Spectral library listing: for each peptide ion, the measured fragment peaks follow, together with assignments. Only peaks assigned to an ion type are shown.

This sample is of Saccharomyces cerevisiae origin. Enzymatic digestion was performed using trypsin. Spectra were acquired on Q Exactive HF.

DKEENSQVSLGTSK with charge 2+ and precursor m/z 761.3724
• 129.10;10000 y1-H2O
• 147.11;2252 y1
• 201.12;865 int. SL
• 216.13;957 a2
• 226.12;3730 b2-H2O
• 234.14;2674 y2
• 244.13;2307 b2
• 335.19;1375 y3
• 355.16;1265 b3-H2O
• 373.17;3057 b3
• 392.21;3407 y4
• 502.21;838 b4
• 505.30;2885 y5
• 592.33;5011 y6
• 616.26;669 b5
• 691.40;2544 y7
• 906.49;1222 y9
• 1020.53;969 y10
• 1149.58;790 y11
How sure: near certain, 99%

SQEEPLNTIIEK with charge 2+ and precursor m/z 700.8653
• 101.07;2903 imm Q
• 129.10;4617 y1-H2O
• 147.11;2374 y1
• 188.10;1656 a2
• 198.09;1050 b2-H2O
• 199.07;3574 b2-NH3
• 216.10;10000 b2
• 258.14;1083 y2-H2O
• 325.19;6045 int. PLN
• 329.18;2410 int. LNT
• 345.14;2712 b3
• 426.23;3281 int. PLNT
• 502.32;1757 y4
• 717.42;1796 y6
• 927.55;3208 y8
How sure: near certain, 99%